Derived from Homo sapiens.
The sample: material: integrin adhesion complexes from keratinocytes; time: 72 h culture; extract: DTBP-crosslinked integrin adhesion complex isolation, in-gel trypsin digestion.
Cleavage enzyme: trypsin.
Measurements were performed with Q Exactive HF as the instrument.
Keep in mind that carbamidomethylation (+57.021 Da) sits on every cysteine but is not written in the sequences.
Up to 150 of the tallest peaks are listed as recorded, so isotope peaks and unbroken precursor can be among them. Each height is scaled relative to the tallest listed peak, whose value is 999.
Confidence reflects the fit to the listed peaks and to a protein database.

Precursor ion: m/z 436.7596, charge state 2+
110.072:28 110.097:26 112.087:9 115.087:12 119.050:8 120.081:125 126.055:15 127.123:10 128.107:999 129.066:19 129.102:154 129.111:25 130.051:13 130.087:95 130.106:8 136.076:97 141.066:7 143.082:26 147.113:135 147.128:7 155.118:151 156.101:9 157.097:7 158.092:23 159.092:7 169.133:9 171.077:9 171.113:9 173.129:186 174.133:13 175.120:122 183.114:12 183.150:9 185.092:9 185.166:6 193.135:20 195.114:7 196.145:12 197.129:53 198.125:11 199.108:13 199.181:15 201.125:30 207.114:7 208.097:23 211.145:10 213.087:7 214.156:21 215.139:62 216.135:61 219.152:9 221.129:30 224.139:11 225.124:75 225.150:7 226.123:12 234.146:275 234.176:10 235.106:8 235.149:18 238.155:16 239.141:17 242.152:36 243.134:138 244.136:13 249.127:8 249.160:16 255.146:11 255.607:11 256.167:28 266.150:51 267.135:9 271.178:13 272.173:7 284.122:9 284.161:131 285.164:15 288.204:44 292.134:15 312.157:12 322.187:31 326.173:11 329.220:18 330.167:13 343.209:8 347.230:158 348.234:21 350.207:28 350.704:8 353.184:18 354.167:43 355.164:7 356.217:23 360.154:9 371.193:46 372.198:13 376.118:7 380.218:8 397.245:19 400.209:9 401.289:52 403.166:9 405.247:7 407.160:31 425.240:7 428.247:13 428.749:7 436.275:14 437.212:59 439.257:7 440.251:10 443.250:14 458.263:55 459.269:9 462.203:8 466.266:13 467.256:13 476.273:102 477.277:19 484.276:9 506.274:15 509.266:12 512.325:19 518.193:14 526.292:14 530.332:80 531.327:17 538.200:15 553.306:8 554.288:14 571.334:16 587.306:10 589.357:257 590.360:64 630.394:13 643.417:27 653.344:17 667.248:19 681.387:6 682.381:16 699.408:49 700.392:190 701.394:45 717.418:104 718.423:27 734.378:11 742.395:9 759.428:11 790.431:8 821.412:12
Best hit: [Acetyl]-LQLELSK
Estimated probability: 90%
PTMs: acetylation on the N-terminus
Error: +3.6 ppm
Explained intensity: 67%
Cleavages seen: 6 of 6
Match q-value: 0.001
Observed mass: 871.505 Da
Interpreted peaks: {"147.11": "y1", "234.15": "y2", "347.23": "y3", "476.27": "y4", "589.36": "y5", "717.42": "y6", "156.10": "b1", "284.16": "b2", "397.25": "b3", "526.29": "b4", "129.10": "y1-H2O", "130.09": "y1-NH3", "216.14": "y2-H2O", "329.22": "y3-H2O", "458.26": "y4-H2O", "699.41": "y6-H2O", "700.39": "y6-NH3", "350.21": "y6-H2O^2+", "266.15": "b2-H2O", "267.14": "b2-NH3", "380.22": "b3-NH3", "509.27": "b4-NH3", "128.11": "a1", "256.17": "a2", "428.25": "precursor-NH3^2+", "173.13": "int(LS-CO)", "183.11": "int(LS-H2O)", "201.13": "int(LS)", "214.16": "int(QL-CO)", "215.14": "int(LE-CO)", "225.12": "int(LE-H2O)", "242.15": "int(QL)", "243.13": "int(LE)", "312.16": "int(ELS-H2O)", "330.17": "int(ELS)", "353.18": "int(QLE-H2O)", "356.22": "int(LEL)", "371.19": "int(QLE)", "443.25": "int(LELS)", "484.28": "int(QLEL)", "129.11": "a1 13C", "174.13": "int(LS-CO) 13C", "235.15": "y2 13C", "244.14": "int(LE) 13C", "285.16": "b2 13C", "348.23": "y3 13C", "372.20": "int(QLE) 13C", "428.75": "precursor-NH3^2+ 13C", "459.27": "y4-H2O 13C", "477.28": "y4 13C", "590.36": "y5 13C", "701.39": "y6-NH3 13C", "718.42": "y6 13C"}